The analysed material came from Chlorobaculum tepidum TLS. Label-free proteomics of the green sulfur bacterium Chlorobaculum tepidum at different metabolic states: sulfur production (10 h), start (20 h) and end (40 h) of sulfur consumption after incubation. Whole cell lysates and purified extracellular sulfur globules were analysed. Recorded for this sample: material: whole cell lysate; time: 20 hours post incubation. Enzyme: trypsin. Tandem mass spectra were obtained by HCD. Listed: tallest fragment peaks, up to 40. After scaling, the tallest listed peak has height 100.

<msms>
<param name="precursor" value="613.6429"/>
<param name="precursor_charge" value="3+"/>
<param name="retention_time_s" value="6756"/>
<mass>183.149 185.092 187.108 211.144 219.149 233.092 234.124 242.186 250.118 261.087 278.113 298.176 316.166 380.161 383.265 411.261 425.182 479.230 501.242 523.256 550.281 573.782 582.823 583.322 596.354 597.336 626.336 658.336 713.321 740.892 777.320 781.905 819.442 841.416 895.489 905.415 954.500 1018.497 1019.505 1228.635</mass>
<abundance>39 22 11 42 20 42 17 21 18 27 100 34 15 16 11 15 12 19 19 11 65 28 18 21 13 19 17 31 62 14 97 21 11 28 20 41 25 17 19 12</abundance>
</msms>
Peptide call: YNFVSPIIKPDNM(ox)ER
ID confidence: 0.99
Next best: none
PTMs: oxidation on M13
Matched intensity: 54%
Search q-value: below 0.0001
Protein match: Magnesium-protoporphyrin IX monomethyl ester oxidative cyclase, 66 kDa subunit (bchE, H2VFK1)
Observed mass: 1837.907 Da
Interpreted peaks:
* 250.118 = a_2
* 261.087 = b_2-NH3
* 278.113 = b_2
* 298.176 = int(SPI)
* 380.161 = y_6-H2O^2
* 411.261 = int(SPII)
* 425.182 = b_3
* 501.242 = y_8-NH3^2
* 626.336 = y_11-CH4SO^2
* 658.336 = y_11^2
* 713.321 = y_6-CH4SO
* 777.320 = y_6
* 841.416 = y_7-CH4SO
* 905.415 = y_7
* 954.500 = y_8-CH4SO
* 1018.497 = y_8
* 1019.505 = y_8 13C
* 1228.635 = y_10